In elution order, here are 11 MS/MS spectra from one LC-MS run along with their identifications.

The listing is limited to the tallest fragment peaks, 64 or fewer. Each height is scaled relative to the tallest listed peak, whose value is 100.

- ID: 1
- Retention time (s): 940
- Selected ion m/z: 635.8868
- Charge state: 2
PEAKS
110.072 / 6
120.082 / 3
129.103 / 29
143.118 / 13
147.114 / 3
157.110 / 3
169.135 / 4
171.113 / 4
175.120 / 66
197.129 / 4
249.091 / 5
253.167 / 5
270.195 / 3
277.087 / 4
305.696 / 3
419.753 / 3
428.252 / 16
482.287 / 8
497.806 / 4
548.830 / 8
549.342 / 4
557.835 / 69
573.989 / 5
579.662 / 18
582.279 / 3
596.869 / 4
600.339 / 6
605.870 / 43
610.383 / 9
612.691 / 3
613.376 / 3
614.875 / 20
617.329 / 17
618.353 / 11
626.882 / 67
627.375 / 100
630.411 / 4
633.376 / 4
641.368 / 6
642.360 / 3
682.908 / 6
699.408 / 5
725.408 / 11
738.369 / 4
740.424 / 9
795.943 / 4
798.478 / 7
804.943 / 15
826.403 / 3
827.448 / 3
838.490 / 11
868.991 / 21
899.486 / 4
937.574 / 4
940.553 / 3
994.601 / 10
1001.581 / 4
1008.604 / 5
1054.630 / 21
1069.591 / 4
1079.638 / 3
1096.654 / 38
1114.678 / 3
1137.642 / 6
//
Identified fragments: y1 +R (175.120), y5 (630.411), y8 +ELE (1001.581), b2 +IR (270.195), b5 +ELE (641.368), b6 +V (740.424), b8 +SI (940.553), b9 +R (1096.654), b9^2 (548.830), y1-18 (157.110), y5-17 (613.376), y7-17^2 (428.252), b2-17 (253.167), b9-17 (1079.638), p-18^2 (626.882), p-17^2 (627.375)
Candidates:
1) IRELEVSIRR: 99%
Another precursor seems to contribute: AVKEDVKEAVLDKGLHR, 3+, precursor 636.37. Ions: b2 (171.113), y4 (482.287), y5 (610.383), y6 (725.408), y7 (838.490), b8 (899.486), y9 (1008.604), b10 (1069.591), y10 (1137.642)

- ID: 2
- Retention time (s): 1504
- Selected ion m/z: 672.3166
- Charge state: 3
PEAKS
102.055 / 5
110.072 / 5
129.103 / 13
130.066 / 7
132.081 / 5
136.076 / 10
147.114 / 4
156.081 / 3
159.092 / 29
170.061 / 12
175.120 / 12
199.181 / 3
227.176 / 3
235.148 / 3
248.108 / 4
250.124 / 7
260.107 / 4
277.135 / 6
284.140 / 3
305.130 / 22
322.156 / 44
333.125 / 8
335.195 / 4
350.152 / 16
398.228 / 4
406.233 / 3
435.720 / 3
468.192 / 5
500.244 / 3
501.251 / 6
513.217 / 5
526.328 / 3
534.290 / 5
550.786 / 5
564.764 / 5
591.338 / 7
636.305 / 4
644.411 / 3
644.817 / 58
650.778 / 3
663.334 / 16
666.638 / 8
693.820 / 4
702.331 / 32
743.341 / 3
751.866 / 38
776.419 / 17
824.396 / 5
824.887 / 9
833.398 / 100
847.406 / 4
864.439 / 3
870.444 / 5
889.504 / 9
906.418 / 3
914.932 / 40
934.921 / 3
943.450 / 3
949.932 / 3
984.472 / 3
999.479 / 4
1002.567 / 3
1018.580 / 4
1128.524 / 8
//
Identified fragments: y1 +R (175.120), y4 +PYR (591.338), y7 +GSE (864.439), y8^2 +H (501.251), y9^2 +V (550.786), y11^2 +GM (644.817), y12^2 +D (702.331), y13^2 +V (751.866), y14^2 +Y (833.398), y15^2 +Y (914.932), b2 +WY (350.152), b3 +Y (513.217), y7-17 (847.406), y8-17 (984.472), y11-17^2 (636.305), y12-17^2 (693.820), y14-18^2 (824.396), y14-17^2 (824.887), y15-17^2 (906.418), a2 (322.156), p-17^3 (666.638), imm E (102.055), imm H (110.072), imm Y (136.076), imm W (159.092)
Candidates:
1) WYYVDGMVHGSEPYRR: 99%
Another precursor seems to contribute: LGVKDQNDEELLEQATSK, 3+, precursor 673.01. Ions: y1 (147.114), y3 (335.195), y4 (406.233), y5 (534.290), y6 (663.334), y7 (776.419), y8 (889.504), b9 (999.479), b10 (1128.524)

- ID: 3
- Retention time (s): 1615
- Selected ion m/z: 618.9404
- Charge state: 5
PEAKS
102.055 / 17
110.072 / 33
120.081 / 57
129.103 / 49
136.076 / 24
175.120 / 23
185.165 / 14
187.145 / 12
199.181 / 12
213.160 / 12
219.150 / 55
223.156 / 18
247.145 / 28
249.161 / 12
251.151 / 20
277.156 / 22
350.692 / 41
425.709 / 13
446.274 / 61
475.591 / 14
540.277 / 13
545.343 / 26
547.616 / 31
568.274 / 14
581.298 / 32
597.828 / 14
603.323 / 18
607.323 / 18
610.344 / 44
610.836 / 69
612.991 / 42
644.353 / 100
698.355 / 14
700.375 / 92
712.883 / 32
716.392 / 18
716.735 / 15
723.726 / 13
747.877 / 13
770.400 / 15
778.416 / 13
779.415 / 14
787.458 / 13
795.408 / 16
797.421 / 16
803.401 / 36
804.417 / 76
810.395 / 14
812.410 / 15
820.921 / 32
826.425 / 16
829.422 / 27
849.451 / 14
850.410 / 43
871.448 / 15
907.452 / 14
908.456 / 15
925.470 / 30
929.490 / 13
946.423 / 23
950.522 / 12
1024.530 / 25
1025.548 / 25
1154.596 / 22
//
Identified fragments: y1 +R (175.120), y4 +SAL (446.274), y5 +V (545.343), y8 +YEL (950.522), y18^3 (716.392), y20^3 +AD (778.416), b11^2 (597.828), b22^3 (849.451), y13-17^2 (770.400), imm E (102.055), imm H (110.072), imm Y (136.076)
Candidates:
1) KTDTAKLADIHLQVEPHKDYELVSALR: 90%

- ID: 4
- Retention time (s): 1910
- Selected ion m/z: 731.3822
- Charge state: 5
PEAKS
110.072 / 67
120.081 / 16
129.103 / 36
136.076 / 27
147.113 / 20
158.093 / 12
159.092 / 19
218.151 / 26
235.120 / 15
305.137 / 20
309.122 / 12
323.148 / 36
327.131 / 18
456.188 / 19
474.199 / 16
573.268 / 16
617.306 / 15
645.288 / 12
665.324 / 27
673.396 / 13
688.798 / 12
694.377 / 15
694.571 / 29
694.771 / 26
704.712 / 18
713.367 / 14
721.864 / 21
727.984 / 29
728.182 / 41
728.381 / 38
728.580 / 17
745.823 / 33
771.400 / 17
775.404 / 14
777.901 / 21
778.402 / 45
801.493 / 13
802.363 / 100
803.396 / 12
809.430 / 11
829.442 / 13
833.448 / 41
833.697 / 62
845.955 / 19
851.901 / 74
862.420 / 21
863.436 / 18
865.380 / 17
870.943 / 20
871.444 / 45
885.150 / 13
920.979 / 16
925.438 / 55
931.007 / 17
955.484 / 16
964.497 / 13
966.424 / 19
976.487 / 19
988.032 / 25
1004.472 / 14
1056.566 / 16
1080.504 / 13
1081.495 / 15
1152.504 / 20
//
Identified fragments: y1 +K (147.113), y2 +A (218.151), y6 (673.396), y7 +K (801.493), y14^2 (845.955), y16^2 +GI (931.007), y17^2 +N (988.032), y18^2 +H (1056.566), y18^3 (704.712), b3 +NAH (323.148), b11^2 (573.268), b13^2 +LA (665.324), b14^2 +I (721.864), b15^2 +V (771.400), b18^3 +HNG (617.306), y1-18 (129.103), b3-18 (305.137), a2 (158.093), p-17^5 (727.984), imm H (110.072), imm Y (136.076), p-17^5 13C (728.182), p-17^5 13C2 (728.381), p-17^5 13C3 (728.580)
Candidates:
1) NAHPHKSNDGSLAIVHNGIIENYQELKNDLLAK: 90%

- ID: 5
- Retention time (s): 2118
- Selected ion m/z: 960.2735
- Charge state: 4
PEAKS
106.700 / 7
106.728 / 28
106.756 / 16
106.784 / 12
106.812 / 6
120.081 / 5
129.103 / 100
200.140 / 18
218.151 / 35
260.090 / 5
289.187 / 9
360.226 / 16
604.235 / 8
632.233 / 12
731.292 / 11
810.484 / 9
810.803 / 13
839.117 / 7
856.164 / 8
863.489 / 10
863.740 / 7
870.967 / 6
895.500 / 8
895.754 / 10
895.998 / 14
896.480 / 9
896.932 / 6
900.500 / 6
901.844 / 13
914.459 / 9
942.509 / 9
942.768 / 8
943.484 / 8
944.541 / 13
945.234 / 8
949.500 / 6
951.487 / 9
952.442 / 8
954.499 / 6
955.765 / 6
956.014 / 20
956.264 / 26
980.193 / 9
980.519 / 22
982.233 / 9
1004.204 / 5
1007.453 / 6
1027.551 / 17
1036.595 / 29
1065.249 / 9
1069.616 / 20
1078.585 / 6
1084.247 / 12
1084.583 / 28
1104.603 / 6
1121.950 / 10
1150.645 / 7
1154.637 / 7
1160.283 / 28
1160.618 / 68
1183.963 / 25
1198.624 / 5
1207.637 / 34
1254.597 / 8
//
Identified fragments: y2 +KA (218.151), y3 +A (289.187), y4 +A (360.226), y10 (900.500), y25^3 (856.164), y26^3 +H (901.844), y27^3 +K (944.541), y28^3 +I (982.233), y29^3 +Y (1036.595), y30^3 +V (1069.616), y32^3 +GW (1150.645), y33^4 +E (895.500), b3 +SGD (260.090), b6 +EGW (632.233), b7 +V (731.292), b9 +YI (1007.453), b26^3 (980.193), b28^3 +AA (1027.551), b29^3 +L (1065.249), b30^3 +G (1084.247), b31^3 +L (1121.950), b32^3 +D (1160.283), b33^3 +A (1183.963), b34^3 +A (1207.637), y2-18 (200.140), b11-18 (1254.597), a6 (604.235), p-18^4 (955.765), p-17^4 (956.014), y33^4 13C (895.754), y33^4 13C2 (895.998), p-17^4 13C (956.264), b30^3 13C (1084.583), b32^3 13C (1160.618)
Candidates:
1) SGDEGWVYIKHHPERPTALALRPVIDAALGLDAAKA: 90%

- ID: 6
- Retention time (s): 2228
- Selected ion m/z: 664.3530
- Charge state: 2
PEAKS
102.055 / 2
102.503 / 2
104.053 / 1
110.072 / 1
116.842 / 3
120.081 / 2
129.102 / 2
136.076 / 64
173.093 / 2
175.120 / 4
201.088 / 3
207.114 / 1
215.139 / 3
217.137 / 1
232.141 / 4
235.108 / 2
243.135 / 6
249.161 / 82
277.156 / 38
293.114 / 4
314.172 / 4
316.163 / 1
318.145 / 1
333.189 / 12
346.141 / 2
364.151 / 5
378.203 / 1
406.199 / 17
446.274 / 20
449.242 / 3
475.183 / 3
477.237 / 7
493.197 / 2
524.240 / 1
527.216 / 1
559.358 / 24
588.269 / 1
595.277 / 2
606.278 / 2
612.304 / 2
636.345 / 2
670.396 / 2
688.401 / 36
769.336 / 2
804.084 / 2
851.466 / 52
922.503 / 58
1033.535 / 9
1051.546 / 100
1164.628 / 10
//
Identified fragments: y1 +R (175.120), y2 +G (232.141), y3 +T (333.189), y4 +L (446.274), y5 +I (559.358), y6 +E (688.401), y7 +Y (851.466), y8 +A (922.503), y9 +E (1051.546), y10 +L (1164.628), b2 +YL (277.156), b3 +E (406.199), b4 +A (477.237), b6 +YE (769.336), y3-17 (316.163), y6-18 (670.396), y9-18 (1033.535), a2 (249.161), a3 (378.203), a4 (449.242), internal EA-28 (173.093), internal EA (201.088), internal AY-28 (207.114), internal LT (215.139), internal AY (235.108), internal LE (243.135), internal YE (293.114), internal LEA (314.172), internal EAY-18 (346.141), internal EAY (364.151), internal EAYE (493.197), imm E (102.055), imm Y (136.076)
Candidates:
1) YLEAYEILTGR: 99%

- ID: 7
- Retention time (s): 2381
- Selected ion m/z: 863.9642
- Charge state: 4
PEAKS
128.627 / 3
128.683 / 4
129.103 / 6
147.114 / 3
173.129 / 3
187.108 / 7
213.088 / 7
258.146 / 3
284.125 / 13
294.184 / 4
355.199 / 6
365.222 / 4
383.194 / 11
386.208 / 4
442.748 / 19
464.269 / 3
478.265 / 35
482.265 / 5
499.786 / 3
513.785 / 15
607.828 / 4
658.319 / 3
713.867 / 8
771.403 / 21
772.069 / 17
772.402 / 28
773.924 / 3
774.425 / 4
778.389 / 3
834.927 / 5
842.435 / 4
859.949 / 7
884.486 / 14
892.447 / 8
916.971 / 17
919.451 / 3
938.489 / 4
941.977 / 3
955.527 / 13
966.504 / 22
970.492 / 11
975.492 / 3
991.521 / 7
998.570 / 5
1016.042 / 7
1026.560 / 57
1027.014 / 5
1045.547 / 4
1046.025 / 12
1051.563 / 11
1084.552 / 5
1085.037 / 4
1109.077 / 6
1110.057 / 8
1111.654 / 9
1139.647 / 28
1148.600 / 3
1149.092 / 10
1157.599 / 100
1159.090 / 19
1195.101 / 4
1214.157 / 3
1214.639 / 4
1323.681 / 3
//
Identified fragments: y1 +K (147.114), y2 +F (294.184), y3 +A (365.222), y9 (991.521), y14^2 (773.924), y16^2 +GD (859.949), y17^2 +N (916.971), y18^2 +V (966.504), y19^2 +V (1016.042), y20^2 +A (1051.563), y21^2 +D (1109.077), y22^2 +P (1157.599), y22^3 (772.069), b6 (658.319), b7 +L (771.403), b7^2 (386.208), b8 +L (884.486), b8^2 (442.748), b9 +A (955.527), b9^2 (478.265), b10 +A (1026.560), b10^2 (513.785), b11 +I (1139.647), y1-18 (129.103), y22-18^2 (1148.600), y22-17^2 (1149.092), a10 (998.570), a11 (1111.654), internal PD (213.088), internal SGL (258.146), internal PDA (284.125), internal PDAV (383.194), internal PDAVV (482.265), y22^3 13C (772.402), y14^2 13C (774.425)
Candidates:
1) DRLESGLLAAIPDAVVNGDTANRLPNTSNIAFK: 99%

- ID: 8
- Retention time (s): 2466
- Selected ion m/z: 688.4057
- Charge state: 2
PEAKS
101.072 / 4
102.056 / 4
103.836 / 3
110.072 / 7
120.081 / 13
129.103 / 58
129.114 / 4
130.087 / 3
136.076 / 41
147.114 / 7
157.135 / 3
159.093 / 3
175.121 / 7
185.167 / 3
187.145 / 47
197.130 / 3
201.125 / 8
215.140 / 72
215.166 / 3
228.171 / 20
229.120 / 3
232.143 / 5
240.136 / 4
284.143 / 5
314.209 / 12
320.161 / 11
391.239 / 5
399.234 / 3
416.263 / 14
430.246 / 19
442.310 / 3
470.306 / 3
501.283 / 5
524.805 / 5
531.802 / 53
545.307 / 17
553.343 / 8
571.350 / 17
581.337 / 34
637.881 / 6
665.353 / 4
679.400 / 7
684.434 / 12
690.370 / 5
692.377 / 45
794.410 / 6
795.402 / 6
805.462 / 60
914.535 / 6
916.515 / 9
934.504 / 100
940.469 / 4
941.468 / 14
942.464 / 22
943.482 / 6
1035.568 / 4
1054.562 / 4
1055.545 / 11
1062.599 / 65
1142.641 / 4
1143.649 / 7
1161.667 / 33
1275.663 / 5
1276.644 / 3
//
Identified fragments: y1 +R (175.121), y2 +G (232.143), y4 +AL (416.263), y5 +E (545.307), y6 +F (692.377), y7 +L (805.462), y8 +E (934.504), y9 +K (1062.599), y9^2 (531.802), y10 +V (1161.667), y10^2 (581.337), y11^2 +L (637.881), b2 +TL (215.140), b3 +V (314.209), b5 +KE (571.350), b6 +L (684.434), y4-17 (399.234), y10-18 (1143.649), b2-18 (197.130), b5-18 (553.343), a2 (187.145), p-18^2 (679.400), internal VK (228.171), imm E (102.056), imm F (120.081), imm R (129.114)
Candidates:
1) TLVKELFEALGR: 99%

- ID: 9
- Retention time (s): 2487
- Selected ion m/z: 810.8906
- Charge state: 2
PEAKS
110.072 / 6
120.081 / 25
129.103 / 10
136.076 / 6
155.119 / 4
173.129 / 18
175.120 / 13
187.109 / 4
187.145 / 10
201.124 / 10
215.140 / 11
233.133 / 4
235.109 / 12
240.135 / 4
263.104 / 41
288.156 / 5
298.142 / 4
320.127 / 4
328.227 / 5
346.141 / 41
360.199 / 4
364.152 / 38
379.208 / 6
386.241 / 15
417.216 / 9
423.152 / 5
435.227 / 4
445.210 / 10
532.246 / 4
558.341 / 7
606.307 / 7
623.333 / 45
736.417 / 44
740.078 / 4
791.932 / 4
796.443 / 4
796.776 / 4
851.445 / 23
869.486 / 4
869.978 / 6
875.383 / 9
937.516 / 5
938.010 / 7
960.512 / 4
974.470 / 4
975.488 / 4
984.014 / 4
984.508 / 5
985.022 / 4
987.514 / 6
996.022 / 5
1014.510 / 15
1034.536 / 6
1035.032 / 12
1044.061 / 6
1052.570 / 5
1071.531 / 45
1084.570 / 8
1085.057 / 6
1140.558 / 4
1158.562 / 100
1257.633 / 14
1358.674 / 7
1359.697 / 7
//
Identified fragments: y1 +R (175.120), y3 +GF (379.208), y5 +PF (623.333), y6 +L (736.417), y7 +D (851.445), y8 +Y (1014.510), y9 +G (1071.531), y10 +S (1158.562), y11 +V (1257.633), y12 +T (1358.674), b2 +FD (263.104), b3 +T (364.152), y5-17 (606.307), y7-18^2 (417.216), y10-18 (1140.558), b3-18 (346.141), b4-18 (445.210), b5-18 (532.246), a2 (235.109), internal TV-28 (173.129), internal VS (187.109), internal TV (201.124), internal TVS (288.156), internal SGYD (423.152), imm F (120.081), imm Y (136.076)
Candidates:
1) FDTVSGYDLPFGFR: 99%

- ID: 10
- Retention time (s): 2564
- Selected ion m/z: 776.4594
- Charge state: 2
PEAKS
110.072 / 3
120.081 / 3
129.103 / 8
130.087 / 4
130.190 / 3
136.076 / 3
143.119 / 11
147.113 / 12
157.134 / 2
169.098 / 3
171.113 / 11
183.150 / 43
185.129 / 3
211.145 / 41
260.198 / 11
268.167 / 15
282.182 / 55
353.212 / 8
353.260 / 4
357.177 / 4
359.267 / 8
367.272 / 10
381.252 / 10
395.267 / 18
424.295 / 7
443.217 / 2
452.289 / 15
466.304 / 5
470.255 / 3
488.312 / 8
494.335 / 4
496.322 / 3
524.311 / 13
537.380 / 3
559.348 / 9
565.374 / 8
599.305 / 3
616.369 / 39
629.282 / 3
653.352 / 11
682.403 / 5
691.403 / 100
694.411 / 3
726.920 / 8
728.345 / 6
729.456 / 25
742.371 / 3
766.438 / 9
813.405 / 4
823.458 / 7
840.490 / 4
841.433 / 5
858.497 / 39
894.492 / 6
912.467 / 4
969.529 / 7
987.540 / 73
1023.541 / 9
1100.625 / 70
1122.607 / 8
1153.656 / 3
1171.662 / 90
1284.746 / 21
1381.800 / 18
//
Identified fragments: y1 +K (147.113), y2 +I (260.198), y3 +V (359.267), y4 +E (488.312), y5 +A (559.348), y6 +G (616.369), y7 +L (729.456), y8 +E (858.497), y9 +E (987.540), y10 +L (1100.625), y11 +A (1171.662), y12 +L (1284.746), y13 +P (1381.800), y13^2 (691.403), y14^2 +A (726.920), b2 +VA (171.113), b3 +P (268.167), b4 +L (381.252), b5 +A (452.289), b6 +L (565.374), b7 +E (694.411), b8 +E (823.458), y1-18 (129.103), y1-17 (130.087), y8-18 (840.490), y9-18 (969.529), y11-18 (1153.656), y13-18^2 (682.403), a2 (143.119), a5 (424.295), a6 (537.380), internal LA-28 (157.134), internal AP (169.098), internal PL-28 (183.150), internal LA (185.129), internal PL (211.145), internal APL (282.182), internal GAEV (357.177), internal PLAL (395.267), internal ALEE (443.217), internal PLALE (524.311), internal PLALEE (653.352)
Candidates:
1) VAPLALEELGAEVIK: 99%

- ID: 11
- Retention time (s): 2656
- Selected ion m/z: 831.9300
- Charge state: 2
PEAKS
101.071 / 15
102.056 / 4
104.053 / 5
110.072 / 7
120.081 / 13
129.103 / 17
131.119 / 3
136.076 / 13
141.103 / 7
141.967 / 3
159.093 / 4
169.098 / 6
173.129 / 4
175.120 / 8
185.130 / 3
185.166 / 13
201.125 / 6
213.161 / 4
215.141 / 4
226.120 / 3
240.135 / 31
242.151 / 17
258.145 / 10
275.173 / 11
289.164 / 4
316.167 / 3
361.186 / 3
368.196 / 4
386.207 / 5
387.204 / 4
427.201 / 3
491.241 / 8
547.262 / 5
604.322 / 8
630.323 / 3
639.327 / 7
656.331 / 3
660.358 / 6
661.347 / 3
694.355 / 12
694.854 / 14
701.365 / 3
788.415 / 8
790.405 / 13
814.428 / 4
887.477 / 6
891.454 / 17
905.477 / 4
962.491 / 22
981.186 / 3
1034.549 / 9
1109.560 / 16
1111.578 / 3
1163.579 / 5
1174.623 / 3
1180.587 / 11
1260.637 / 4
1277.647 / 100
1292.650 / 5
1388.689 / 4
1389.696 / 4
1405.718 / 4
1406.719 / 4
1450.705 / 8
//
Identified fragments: y1 +R (175.120), y3 +EG (361.186), y4 +W (547.262), y5 +L (660.358), y6 +Q (788.415), y7 +V (887.477), y8 +F (1034.549), y9 +E (1163.579), y10 +E (1292.650), y12 +GT (1450.705), b2 +LV (213.161), a2 (185.166), imm Q (101.071), imm E (102.056), imm F (120.081), imm W (159.093)
Candidates:
1) LVGTEEFVQLWEGR: 99%

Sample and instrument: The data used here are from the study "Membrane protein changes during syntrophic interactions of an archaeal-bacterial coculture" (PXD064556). The study's record names Nitratidesulfovibrio vulgaris str. Hildenborough and Methanococcus maripaludis S2. The study examines how membrane proteins change when the methanogenic archaeon Methanococcus maripaludis grows in syntrophic coculture with the bacterium Desulfovibrio vulgaris. Monocultures of each partner and cocultures were grown anaerobically in CCMA medium to stationary phase, in 5 biological replicates each, and analysed by label-free proteomics. Sample conditions: material: whole cells; medium: CCMA medium, anaerobic, 37 °C; time: stationary phase. Proteolysis was carried out with trypsin. Spectra were recorded on Orbitrap Exploris 480 using HCD fragmentation.